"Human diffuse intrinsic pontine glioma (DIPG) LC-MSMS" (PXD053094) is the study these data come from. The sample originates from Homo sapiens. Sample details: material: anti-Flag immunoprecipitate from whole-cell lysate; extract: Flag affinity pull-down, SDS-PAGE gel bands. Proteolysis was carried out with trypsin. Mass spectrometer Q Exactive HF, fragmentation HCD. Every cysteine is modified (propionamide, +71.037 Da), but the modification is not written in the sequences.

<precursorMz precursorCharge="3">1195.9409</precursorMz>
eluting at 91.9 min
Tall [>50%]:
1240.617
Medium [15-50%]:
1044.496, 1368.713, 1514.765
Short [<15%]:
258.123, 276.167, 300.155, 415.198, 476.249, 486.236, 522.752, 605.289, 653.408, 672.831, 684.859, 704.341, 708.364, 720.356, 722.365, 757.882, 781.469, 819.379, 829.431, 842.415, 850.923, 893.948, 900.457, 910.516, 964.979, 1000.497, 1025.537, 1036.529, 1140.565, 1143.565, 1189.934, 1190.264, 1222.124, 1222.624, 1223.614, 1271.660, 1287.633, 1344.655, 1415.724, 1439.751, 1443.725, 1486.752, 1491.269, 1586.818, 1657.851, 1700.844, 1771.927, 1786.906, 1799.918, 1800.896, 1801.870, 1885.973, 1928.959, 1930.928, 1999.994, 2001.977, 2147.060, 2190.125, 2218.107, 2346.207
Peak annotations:
276.167	y2 +TR
476.249	y4 +AE
605.289	y5 +E
819.379	y7 +VD
1044.496	y9 +PQ
522.752	y9 2+
1143.565	y10 +V
1240.617	y11 +P
1368.713	y12 +K
684.859	y12 2+
1439.751	y13 +A
1586.818	y14 +F
1657.851	y15 +A
829.431	y15 2+
1786.906	y16 +E
893.948	y16 2+
1885.973	y17 +V
1036.529	y18 2+ +W
1223.614	y22 2+
653.408	b6
781.469	b7 +Q
910.516	b8 +E
1025.537	b9 +D
1140.565	b10 +D
1287.633	b11 +F
1344.655	b12 +G
672.831	b12 2+
1443.725	b13 +V
722.365	b13 2+
1514.765	b14 +A
757.882	b14 2+
1700.844	b15 +W
850.923	b15 2+
1799.918	b16 +V
900.457	b16 2+
1928.959	b17 +E
964.979	b17 2+
1999.994	b18 +A
1000.497	b18 2+
2147.060	b19 +F
2218.107	b20 +A
2346.207	b21 +K
1222.124	b22 2+ +P
1271.660	b23 2+ +V
1491.269	b27 2+
842.415	b15-NH3 2+
1415.724	a13
1189.934	precursor-H2O 3+
1190.264	precursor-NH3 3+
258.123	internal AW
300.155	internal VEA
415.198	internal WVE
486.236	internal AWVE
1222.624	b22 2+ 13C
Interpretation: RLAQALQEDDFGVAWVEAFAKPVPQVDEAETR
Probability: 99%
Elemental formula: C160H245N43O51
Calculated mass: 3584.7900 Da
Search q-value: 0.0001
Taxon: Homo sapiens
Measured neutral mass: 3584.801 Da
Order not fixed by the main ion series: R1-L6, P24-Q25, V26-D27, A29-E30, T31-R32